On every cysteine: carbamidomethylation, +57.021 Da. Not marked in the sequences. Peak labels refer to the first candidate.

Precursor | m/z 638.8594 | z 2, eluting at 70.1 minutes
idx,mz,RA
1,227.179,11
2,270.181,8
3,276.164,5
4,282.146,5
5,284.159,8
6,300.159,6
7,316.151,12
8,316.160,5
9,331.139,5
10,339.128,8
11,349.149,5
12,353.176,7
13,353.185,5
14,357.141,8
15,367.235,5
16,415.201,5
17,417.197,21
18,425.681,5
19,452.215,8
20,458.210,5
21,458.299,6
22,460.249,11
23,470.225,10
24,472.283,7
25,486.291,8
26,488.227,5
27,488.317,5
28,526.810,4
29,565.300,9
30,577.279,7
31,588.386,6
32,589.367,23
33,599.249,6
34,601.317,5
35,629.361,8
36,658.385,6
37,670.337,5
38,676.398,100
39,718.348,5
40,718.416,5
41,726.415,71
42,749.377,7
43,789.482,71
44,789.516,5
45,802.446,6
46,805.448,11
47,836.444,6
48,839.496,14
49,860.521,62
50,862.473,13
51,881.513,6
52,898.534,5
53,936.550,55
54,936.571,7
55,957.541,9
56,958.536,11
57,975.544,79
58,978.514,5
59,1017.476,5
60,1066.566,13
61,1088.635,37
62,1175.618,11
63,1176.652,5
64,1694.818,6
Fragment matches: {"488.317": "y4", "589.367": "y5", "676.398": "y6", "789.482": "y7", "860.521": "y8", "975.544": "y9", "1088.635": "y10", "417.197": "b4", "601.317": "b6", "658.385": "y6-H2O", "957.541": "y9-H2O", "284.159": "b3-H2O", "470.225": "b5-H2O", "670.337": "b7-H2O", "316.151": "internal-SID", "958.536": "y9-H2O 13C"}
Proposed sequence: TSIDALSTLLSR 0.50; alternatively TSIDALSTLISR 0.50

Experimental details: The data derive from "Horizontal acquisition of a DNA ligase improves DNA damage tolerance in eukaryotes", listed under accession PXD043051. Organism of origin: Adineta vaga. Experimental condition: material: whole animal soluble protein extract. Proteins were cut into peptides with trypsin. Acquisition instrument: timsTOF Pro.